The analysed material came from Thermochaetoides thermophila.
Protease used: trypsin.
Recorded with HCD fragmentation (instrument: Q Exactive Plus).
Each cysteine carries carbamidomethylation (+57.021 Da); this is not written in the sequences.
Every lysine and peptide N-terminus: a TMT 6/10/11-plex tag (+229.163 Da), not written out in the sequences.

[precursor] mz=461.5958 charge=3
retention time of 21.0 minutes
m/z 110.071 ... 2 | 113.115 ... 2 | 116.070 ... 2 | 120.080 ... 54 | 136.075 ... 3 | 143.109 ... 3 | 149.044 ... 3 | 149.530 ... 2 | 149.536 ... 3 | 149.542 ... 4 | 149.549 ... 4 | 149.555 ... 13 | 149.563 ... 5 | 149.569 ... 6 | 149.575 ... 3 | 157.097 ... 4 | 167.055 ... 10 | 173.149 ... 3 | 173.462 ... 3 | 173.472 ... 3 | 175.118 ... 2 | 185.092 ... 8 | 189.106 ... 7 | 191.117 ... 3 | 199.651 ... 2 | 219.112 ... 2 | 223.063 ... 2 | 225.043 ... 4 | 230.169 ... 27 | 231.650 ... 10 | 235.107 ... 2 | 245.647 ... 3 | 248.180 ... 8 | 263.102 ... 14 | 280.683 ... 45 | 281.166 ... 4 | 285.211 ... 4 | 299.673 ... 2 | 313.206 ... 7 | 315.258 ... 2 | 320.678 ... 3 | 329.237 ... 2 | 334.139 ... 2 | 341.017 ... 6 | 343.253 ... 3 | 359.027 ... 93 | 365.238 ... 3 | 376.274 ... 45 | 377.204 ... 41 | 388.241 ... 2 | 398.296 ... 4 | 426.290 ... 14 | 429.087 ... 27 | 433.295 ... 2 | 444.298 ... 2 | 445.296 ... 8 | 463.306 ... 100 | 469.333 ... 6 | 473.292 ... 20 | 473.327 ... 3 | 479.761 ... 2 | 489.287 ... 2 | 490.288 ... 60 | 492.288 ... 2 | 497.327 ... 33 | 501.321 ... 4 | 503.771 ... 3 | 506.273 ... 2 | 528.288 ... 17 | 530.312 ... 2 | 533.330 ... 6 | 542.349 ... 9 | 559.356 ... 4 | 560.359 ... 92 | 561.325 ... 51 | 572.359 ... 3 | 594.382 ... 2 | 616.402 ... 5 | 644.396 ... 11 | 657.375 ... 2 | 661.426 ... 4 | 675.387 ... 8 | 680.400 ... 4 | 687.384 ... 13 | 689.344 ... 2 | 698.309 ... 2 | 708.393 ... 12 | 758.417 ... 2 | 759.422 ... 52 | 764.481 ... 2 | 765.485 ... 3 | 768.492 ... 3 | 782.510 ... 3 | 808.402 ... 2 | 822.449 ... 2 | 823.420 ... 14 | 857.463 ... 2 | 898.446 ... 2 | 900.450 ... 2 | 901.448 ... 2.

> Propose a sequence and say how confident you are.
{"M(+15.99)LAFDPSK": "very strong, 99%"}

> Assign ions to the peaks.
120.08  F immonium
157.10  internal-PS-CO
185.09  internal-PS
191.12  internal-AF-CO
219.11  internal-AF
230.17  whole tag
235.11  internal-FD-CO
263.10  internal-FD
280.68  y3^2+
334.14  internal-AFD
376.27  y1
377.20  b1
426.29  b2-CH4SO
445.30  y2-H2O
463.31  y2
490.29  b2
497.33  b3-CH4SO
533.33  a3
542.35  y3-H2O
560.36  y3
561.33  b3
644.40  b4-CH4SO
657.38  y4-H2O
675.39  y4
680.40  a4
708.39  b4
759.42  b5-CH4SO
822.45  y5
823.42  b5